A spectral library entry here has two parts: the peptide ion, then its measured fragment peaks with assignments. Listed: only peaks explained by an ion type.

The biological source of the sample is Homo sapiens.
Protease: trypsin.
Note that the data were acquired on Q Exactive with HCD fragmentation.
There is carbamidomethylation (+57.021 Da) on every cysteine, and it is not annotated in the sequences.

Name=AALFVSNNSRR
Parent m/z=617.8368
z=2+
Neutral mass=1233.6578
112.087: 0.20 (imm R-NH3)
115.087: 0.21 (a_2)
120.081: 0.32 (imm F)
143.081: 0.67 (b_2)
175.119: 1.00 (y_1)
256.165: 0.88 (b_3)
332.196: 0.13 (internal ALF)
375.238: 0.22 (a_4)
403.233: 0.27 (b_4)
416.722: 0.11 (y_7 2+)
490.257: 0.29 (y_8 2+)
546.798: 0.36 (y_9 2+)
582.315: 0.18 (y_10 2+)
608.827: 0.45 (p-H2O 2+)
609.324: 0.45 (p-NH3 2+)
629.310: 0.16 (y_5-NH3)
716.341: 0.94 (y_6-NH3)
733.369: 0.28 (y_6)
815.409: 0.74 (y_7-NH3)
832.437: 0.22 (y_7)
962.478: 0.58 (y_8-NH3)
979.502: 0.20 (y_8)
1060.553: 0.25 (b_10)
1075.559: 0.16 (y_9-NH3)
Match confidence: very strong

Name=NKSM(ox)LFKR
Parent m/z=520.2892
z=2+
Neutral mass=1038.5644
101.108: 0.02 (imm K)
120.081: 0.02 (imm F)
175.119: 0.41 (y_1)
225.134: 0.07 (b_2-H2O)
226.118: 0.37 (b_2-NH3)
243.145: 0.22 (b_2)
303.213: 0.05 (y_2)
312.165: 0.02 (b_3-H2O)
313.150: 0.02 (b_3-NH3)
330.176: 0.05 (b_3)
399.220: 0.02 (y_6 2+)
431.268: 0.09 (y_7-CH4SO 2+)
450.282: 0.09 (y_3)
454.755: 0.04 (y_7-NH3 2+)
463.267: 0.19 (y_7 2+)
488.291: 0.27 (p-CH4SO 2+)
511.285: 0.02 (p-H2O 2+)
511.776: 0.20 (p-NH3 2+)
563.365: 0.16 (y_4)
590.292: 0.03 (b_5)
646.403: 0.30 (y_5-CH4SO)
710.399: 0.17 (y_5)
733.434: 1.00 (y_6-CH4SO)
779.422: 0.06 (y_6-H2O)
797.432: 0.72 (y_6)
Match confidence: very strong

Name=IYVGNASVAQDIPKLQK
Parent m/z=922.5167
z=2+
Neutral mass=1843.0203
129.102: 0.16 (y_1-H2O)
130.086: 0.03 (y_1-NH3)
136.075: 0.17 (imm Y)
147.112: 0.07 (y_1)
226.154: 0.12 (internal PK)
235.143: 0.03 (internal YV-CO)
242.150: 0.03 (internal LQ)
243.108: 0.04 (internal GNA)
249.159: 0.42 (a_2)
257.160: 0.05 (y_2-H2O)
258.144: 0.08 (y_2-NH3)
263.138: 0.04 (internal YV)
271.139: 0.06 (internal VGN)
275.171: 0.08 (y_2)
277.154: 0.52 (b_2)
315.129: 0.03 (internal AQD)
320.160: 0.02 (internal YVG)
339.238: 0.04 (internal IPK)
342.177: 0.07 (internal VGNA)
376.222: 0.04 (b_3)
388.254: 0.11 (y_3)
433.243: 0.03 (b_4)
434.203: 0.03 (internal YVGN)
467.296: 0.08 (internal PKLQ)
516.350: 0.03 (y_4)
530.259: 0.07 (b_5-NH3)
547.288: 0.03 (b_5)
590.329: 0.02 (a_6)
596.377: 0.03 (y_5-NH3)
601.293: 0.07 (b_6-NH3)
613.401: 1.00 (y_5)
618.323: 0.08 (b_6)
649.375: 0.02 (y_12 2+)
687.342: 0.04 (b_7-H2O)
688.326: 0.04 (b_7-NH3)
705.354: 0.03 (b_7)
706.398: 0.02 (y_13 2+)
726.485: 0.25 (y_6)
734.907: 0.09 (y_14 2+)
775.931: 0.02 (y_15-NH3 2+)
776.427: 0.02 (b_15-H2O 2+)
784.442: 0.13 (y_15 2+)
786.411: 0.05 (b_8-H2O)
787.396: 0.03 (b_8-NH3)
804.420: 0.02 (b_8)
841.511: 0.15 (y_7)
865.972: 0.04 (y_16 2+)
952.544: 0.12 (y_8-NH3)
969.569: 0.14 (y_8)
1023.581: 0.04 (y_9-NH3)
1040.606: 0.54 (y_9)
1118.548: 0.05 (b_11)
1139.674: 0.20 (y_10)
1209.679: 0.02 (y_11-NH3)
1226.706: 0.42 (y_11)
1231.624: 0.02 (b_12)
1297.744: 0.18 (y_12)
1411.785: 0.09 (y_13)
1451.788: 0.04 (y_14-NH3)
1468.807: 0.32 (y_14)
1567.878: 0.14 (y_15)
1569.854: 0.02 (b_15)
Match confidence: very strong

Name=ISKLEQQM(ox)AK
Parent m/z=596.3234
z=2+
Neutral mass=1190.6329
101.108: 0.01 (imm K)
102.055: 0.03 (imm E)
129.102: 1.00 (y_1-H2O)
130.086: 0.06 (y_1-NH3)
147.113: 0.13 (y_1)
173.128: 0.10 (a_2)
198.124: 0.05 (internal SK-H2O)
200.140: 0.01 (y_2-H2O)
201.123: 0.09 (b_2)
216.134: 0.33 (internal SK)
218.150: 0.08 (y_2)
242.186: 0.02 (internal KL)
257.125: 0.02 (internal QQ)
301.187: 0.04 (y_3-CH4SO)
311.207: 0.05 (b_3-H2O)
329.218: 0.12 (b_3)
365.185: 0.09 (y_3)
414.307: 0.03 (a_4)
424.291: 0.10 (b_4-H2O)
429.246: 0.03 (y_4-CH4SO)
442.302: 0.14 (b_4)
458.262: 0.03 (internal SKLE)
464.266: 0.18 (y_8-CH4SO 2+)
475.234: 0.03 (y_4-H2O)
476.218: 0.03 (y_4-NH3)
487.261: 0.02 (y_8-H2O 2+)
487.752: 0.05 (b_8 2+)
493.244: 0.07 (y_4)
496.264: 0.33 (y_8 2+)
507.782: 0.18 (y_9-CH4SO 2+)
530.777: 0.04 (y_9-H2O 2+)
539.781: 0.43 (y_9 2+)
557.302: 0.06 (y_5-CH4SO)
564.324: 0.21 (p-CH4SO 2+)
571.344: 0.04 (b_5)
587.318: 0.03 (p-H2O 2+)
587.815: 0.03 (p-NH3 2+)
604.277: 0.04 (y_5-NH3)
621.301: 0.13 (y_5)
686.345: 0.22 (y_6-CH4SO)
732.331: 0.06 (y_6-H2O)
750.343: 0.42 (y_6)
799.429: 0.39 (y_7-CH4SO)
845.418: 0.03 (y_7-H2O)
846.408: 0.03 (y_7-NH3)
863.427: 0.54 (y_7)
927.524: 0.10 (y_8-CH4SO)
974.501: 0.01 (b_8)
991.523: 0.12 (y_8)
1014.554: 0.09 (y_9-CH4SO)
1045.529: 0.01 (b_9)
1078.555: 0.11 (y_9)
Match confidence: very strong